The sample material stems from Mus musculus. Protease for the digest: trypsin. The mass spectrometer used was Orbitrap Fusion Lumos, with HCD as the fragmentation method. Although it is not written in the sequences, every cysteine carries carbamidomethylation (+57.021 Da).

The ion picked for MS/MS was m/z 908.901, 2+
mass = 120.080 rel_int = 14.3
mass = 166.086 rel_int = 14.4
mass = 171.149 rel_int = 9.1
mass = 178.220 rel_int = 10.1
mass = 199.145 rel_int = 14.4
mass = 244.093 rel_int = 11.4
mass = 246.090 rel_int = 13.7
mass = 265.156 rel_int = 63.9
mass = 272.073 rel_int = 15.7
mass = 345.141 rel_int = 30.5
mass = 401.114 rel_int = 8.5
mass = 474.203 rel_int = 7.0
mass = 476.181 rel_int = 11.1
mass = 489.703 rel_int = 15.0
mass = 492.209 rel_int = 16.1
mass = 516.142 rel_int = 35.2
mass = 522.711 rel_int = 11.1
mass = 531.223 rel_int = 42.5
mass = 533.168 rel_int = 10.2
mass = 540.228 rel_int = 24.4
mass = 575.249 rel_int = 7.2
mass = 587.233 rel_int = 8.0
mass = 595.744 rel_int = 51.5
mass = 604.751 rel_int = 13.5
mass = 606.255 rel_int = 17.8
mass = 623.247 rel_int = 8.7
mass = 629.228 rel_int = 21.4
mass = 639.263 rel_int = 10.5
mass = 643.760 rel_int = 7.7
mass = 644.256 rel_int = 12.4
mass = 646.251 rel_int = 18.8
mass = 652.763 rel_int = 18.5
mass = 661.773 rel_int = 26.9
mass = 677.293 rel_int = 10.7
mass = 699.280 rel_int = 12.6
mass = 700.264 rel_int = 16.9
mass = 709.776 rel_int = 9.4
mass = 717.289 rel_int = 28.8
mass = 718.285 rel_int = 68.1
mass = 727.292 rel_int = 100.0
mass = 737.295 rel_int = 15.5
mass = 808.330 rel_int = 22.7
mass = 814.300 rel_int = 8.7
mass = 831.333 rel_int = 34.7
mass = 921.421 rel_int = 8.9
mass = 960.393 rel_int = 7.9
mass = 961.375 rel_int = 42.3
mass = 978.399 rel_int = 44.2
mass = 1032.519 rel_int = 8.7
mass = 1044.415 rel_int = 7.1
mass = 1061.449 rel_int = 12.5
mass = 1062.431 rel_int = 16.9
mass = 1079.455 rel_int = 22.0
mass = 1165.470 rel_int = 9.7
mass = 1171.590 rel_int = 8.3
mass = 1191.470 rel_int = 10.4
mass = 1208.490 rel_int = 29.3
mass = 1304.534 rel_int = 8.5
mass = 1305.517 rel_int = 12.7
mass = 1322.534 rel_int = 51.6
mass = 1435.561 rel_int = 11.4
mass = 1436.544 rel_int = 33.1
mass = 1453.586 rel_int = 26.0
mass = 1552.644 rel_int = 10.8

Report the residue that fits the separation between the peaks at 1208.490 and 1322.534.
The distance between the peaks is 114.044, which fits the residue mass of asparagine (N), 114.043.

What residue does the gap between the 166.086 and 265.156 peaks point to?
Subtraction gives 99.070, which matches the residue mass of valine (V) (99.068).

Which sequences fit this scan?
QCEDLANFTENMVVF, high, 99%

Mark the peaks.
166.086 = y1 | 265.156 = y2 | 533.168 = b4 | 646.251 = b5 | 717.289 = b6 | 831.333 = b7 | 978.399 = b8 | 1079.455 = b9 | 1208.490 = b10 | 1322.534 = b11 | 1453.586 = b12 | 1552.644 = b13 | 272.073 = b2-NH3 | 401.114 = b3-NH3 | 516.142 = b4-NH3 | 629.228 = b5-NH3 | 699.280 = b6-H2O | 700.264 = b6-NH3 | 814.300 = b7-NH3 | 960.393 = b8-H2O | 961.375 = b8-NH3 | 1062.431 = b9-NH3 | 1191.470 = b10-NH3 | 1304.534 = b11-H2O | 1305.517 = b11-NH3 | 1435.561 = b12-H2O | 1436.544 = b12-NH3 | 171.149 = internal-VV-CO | 199.145 = internal-VV | 244.093 = internal-EN | 246.090 = internal-NM | 345.141 = internal-TEN | 474.203 = internal-ENMV | 476.181 = internal-TENM | 492.209 = internal-NFTE | 120.080 = F immonium

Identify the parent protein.
Complement C3 (C3, Q2UVX4, Bos taurus), residues 1643 to 1657.

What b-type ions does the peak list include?
b4, b5, b6, b7, b8, b9, b10, b11, b12 and b13.